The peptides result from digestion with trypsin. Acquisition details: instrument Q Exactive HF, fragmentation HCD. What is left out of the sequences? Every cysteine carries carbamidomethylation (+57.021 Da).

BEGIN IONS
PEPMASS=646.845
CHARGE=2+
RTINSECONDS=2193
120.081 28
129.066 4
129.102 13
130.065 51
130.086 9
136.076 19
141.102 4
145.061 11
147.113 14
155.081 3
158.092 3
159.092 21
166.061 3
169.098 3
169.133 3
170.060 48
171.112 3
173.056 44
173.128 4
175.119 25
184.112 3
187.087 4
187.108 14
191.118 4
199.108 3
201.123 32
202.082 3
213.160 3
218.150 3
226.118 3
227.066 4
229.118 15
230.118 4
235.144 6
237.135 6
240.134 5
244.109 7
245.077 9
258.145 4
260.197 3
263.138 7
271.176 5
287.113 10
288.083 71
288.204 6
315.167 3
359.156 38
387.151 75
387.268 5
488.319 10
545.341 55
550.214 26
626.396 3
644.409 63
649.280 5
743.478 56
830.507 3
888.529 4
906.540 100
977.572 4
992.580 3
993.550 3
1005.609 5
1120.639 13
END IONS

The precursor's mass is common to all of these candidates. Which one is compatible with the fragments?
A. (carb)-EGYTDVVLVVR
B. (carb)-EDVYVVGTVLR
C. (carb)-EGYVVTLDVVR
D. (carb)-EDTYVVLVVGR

(carb)-EDVYVVGTVLR, labeled B. Matched fragment ions of the b and y series: 3 for A, 15 for B, 3 for C and 5 for D.

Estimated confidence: very likely
Assigned peaks:
| m/z | ion |
|---|---|
| 136.076 | immonium Y |
| 145.061 | a1+ |
| 158.092 | y1-NH3+ |
| 173.056 | b1+ |
| 173.128 | int. TV-CO |
| 175.119 | y1+ |
| 201.123 | int. TV |
| 213.160 | int. VL |
| 235.144 | int. VY-CO |
| 240.134 | int. VGT-H2O |
| 258.145 | int. VGT |
| 263.138 | int. VY |
| 271.176 | y2-NH3+ |
| 288.083 | b2+ |
| 288.204 | y2+ |
| 359.156 | a3+ |
| 387.151 | b3+ |
| 387.268 | y3+ |
| 488.319 | y4+ |
| 545.341 | y5+ |
| 550.214 | b4+ |
| 626.396 | y6-H2O+ |
| 644.409 | y6+ |
| 649.280 | b5+ |
| 743.478 | y7+ |
| 888.529 | y8-H2O+ |
| 906.540 | y8+ |
| 1005.609 | y9+ |
| 1120.639 | y10+ |